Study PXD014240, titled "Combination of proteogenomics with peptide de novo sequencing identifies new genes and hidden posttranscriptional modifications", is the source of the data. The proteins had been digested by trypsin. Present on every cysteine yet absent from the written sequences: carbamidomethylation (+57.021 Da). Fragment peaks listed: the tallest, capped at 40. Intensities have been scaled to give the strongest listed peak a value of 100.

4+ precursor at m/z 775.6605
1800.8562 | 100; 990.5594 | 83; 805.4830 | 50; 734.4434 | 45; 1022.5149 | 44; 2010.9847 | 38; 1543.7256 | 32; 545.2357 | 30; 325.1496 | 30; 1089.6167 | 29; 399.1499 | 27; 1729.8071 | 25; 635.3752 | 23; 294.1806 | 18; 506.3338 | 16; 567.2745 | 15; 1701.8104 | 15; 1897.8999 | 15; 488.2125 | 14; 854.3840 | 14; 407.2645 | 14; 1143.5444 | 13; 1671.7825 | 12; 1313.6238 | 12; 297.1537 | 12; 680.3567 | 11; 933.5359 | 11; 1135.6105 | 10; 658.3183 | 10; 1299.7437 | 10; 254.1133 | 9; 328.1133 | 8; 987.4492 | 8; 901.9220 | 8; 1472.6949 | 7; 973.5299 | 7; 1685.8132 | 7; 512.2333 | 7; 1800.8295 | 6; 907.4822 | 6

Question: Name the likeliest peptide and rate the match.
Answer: [-17.0265]-QAAAYGIGVAAHHGGQAWAPLVGQAVEVLFK
Confidence in the match: confident, 99%

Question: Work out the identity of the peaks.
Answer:
254.1133 → b3
294.1806 → y2
297.1537 → a4
325.1496 → b4
407.2645 → y3
488.2125 → b5
506.3338 → y4
545.2357 → b6
635.3752 → y5
658.3183 → b7
734.4434 → y6
805.4830 → y7
933.5359 → y8
973.5299 → y9-NH3
990.5594 → y9
1089.6167 → y10
1472.6949 → b16
1543.7256 → b17
1701.8104 → a18
1729.8071 → b18
1800.8562 → b19
1897.8999 → b20
2010.9847 → b21

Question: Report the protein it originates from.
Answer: Importin N-terminal domain-containing protein (SMACR_03526, A0A8S9A677), residues 927 to 957.